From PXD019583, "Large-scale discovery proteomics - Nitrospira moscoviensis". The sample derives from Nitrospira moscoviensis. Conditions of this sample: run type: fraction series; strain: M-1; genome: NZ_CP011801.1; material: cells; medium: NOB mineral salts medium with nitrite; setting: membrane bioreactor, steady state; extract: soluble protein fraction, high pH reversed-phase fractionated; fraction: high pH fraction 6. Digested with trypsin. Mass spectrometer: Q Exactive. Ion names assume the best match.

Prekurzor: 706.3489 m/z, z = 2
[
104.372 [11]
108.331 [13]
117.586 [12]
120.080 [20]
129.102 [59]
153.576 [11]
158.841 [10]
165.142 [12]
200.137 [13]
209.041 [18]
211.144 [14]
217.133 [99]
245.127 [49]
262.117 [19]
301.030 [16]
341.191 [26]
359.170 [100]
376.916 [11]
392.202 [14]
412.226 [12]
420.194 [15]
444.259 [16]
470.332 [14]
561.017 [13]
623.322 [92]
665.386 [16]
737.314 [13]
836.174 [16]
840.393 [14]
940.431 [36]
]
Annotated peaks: 341.191 y3 | 412.226 y4 | 623.322 y6 | 245.127 b2 | 359.170 b3 | 129.102 y1-18 | 217.133 a2 | 262.117 int(FN) | 420.194 int(PNAH) | 120.080 imm(F)
Proposed peptide: PFNITTDPNAHGK - 99%
PTMs: none
Precursor error: -4.2 ppm
Matched intensity: 63%
Bond coverage: 5 of 12
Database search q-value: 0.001
Specificity: one end was not made by the enzyme